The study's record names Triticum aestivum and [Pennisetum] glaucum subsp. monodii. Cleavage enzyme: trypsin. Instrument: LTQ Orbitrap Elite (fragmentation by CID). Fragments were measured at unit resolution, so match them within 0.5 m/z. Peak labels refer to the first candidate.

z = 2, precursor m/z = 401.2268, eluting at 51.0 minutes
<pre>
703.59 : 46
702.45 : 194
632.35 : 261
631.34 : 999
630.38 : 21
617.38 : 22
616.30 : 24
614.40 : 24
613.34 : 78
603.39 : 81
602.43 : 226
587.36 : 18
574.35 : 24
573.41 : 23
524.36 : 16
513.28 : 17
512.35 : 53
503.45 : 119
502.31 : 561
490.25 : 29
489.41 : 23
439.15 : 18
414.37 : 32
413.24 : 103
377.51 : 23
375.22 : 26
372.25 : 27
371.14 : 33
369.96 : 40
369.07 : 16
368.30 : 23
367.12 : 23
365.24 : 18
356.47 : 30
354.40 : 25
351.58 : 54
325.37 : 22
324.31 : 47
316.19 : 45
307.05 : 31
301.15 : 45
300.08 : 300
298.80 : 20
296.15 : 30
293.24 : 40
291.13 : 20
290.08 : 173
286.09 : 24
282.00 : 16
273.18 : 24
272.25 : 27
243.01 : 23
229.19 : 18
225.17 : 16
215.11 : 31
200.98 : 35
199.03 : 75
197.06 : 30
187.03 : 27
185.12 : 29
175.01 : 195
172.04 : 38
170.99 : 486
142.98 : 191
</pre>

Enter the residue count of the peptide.
Length: 7 residues.

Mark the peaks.
y1 +R 175.01
y2 +D 290.08
y4 +IV 502.31
y5 +E 631.34
y6 +A 702.45
b2 +VA 170.99
b3 +E 300.08
b4 +I 413.24
b5 +V 512.35
y5-H2O 613.34
a2 142.98
b4+i 414.37
y4+i 503.45
b5+i 513.28
y5+i 632.35
y6+i 703.59

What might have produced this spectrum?
1) VAEIVDR	almost certain

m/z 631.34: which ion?
m/z 631.34 is due to y5, that is, the last 5 residues (EIVDR), charge 1+.

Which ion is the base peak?
m/z: 631.34 | Ion: y5 | Description: the last 5 residues (EIVDR), charge 1+

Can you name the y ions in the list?
y1, y2, y4, y5 and y6.